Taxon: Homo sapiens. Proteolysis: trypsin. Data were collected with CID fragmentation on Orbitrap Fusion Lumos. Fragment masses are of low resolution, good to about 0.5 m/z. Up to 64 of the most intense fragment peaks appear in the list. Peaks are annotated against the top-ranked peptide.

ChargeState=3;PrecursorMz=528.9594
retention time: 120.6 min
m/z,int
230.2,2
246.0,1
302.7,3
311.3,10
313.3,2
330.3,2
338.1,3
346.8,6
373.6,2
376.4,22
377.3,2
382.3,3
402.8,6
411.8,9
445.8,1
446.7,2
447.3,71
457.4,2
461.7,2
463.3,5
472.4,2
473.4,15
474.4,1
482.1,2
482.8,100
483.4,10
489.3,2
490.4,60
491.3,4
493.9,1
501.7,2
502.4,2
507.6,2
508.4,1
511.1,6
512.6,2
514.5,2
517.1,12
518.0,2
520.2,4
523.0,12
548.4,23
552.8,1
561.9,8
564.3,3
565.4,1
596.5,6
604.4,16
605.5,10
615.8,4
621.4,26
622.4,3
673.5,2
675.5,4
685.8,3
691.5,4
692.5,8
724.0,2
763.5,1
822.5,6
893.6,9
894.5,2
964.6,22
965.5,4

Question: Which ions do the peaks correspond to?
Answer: 311.3 (y3++), 376.4 (y1), 377.3 (y1 isotope), 382.3 (y5++), 402.8 (b5-H2O++), 411.8 (b5++), 447.3 (b6++), 473.4 (y2-NH3), 474.4 (y2-NH3 isotope), 482.8 (b7++), 490.4 (y2), 523.0 (precursor-H2O+++), 548.4 (b8++), 596.5 (b9-H2O++), 604.4 (b3), 621.4 (y3), 622.4 (y3 isotope), 673.5 (b4-H2O), 675.5 (y4-NH3), 691.5 (b4), 692.5 (y4), 763.5 (y5), 822.5 (b5), 893.6 (b6), 964.6 (b7), 965.5 (b7 isotope)

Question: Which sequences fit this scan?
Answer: [TMT6plex]-QVFSMAAMNK[TMT6plex]
Confidence in the match: confident

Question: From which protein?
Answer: Sterile alpha motif domain-containing protein 1 (SAMD1, Q6SPF0), residues 403 to 412.

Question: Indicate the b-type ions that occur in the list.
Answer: b3, b4, b5, b6, b7 and b8.

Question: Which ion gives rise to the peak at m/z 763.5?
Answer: m/z 763.5 is identified as y5, representing the last 5 residues (AAMNK), charge 1+.

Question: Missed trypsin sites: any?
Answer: Zero missed sites.